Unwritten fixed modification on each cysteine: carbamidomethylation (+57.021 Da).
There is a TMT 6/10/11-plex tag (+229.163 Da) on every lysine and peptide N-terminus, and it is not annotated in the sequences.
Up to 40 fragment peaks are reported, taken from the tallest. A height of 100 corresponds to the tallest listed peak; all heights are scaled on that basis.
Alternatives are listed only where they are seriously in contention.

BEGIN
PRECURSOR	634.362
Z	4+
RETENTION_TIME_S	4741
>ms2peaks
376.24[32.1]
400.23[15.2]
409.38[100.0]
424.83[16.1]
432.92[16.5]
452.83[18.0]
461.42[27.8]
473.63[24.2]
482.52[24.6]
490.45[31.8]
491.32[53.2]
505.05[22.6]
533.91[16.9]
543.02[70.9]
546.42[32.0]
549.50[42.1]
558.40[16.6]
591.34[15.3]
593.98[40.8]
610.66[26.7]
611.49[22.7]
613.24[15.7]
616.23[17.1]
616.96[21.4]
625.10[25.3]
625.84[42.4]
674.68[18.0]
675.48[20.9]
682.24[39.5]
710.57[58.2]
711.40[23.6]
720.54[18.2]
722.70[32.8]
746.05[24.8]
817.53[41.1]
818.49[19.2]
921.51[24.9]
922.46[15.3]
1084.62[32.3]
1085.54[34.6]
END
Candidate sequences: {"LLVVSESSAAQEQDKDK": "99%"}
Share of listed intensity explained: 31%
Bond coverage: 8 of 16
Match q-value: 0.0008
Observed mass: 2533.419 Da
Order not shown by the fragments: L1-S8, Q11-E12
Fragment annotation: [(710.57, "y8^2"), (491.32, "y2"), (549.50, "b9-H2O^2"), (593.98, "b10^2"), (722.70, "b12^2"), (376.24, "y1"), (546.42, "y5^2"), (746.05, "y9^2"), (482.52, "y4^2"), (558.40, "b9^2"), (424.83, "y3^2")]

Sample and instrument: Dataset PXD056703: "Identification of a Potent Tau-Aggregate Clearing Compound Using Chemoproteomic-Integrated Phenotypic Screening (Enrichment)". The sample under study is from Homo sapiens. Recorded for this sample: strain: SH-SY5Y; material: cell lysate; extract: streptavidin enrichment of probe-labelled proteins. Proteins were subjected to digestion with trypsin. Instrument used: Orbitrap Fusion Lumos. Fragmentation used: CID. Fragment tolerance: 0.5 m/z.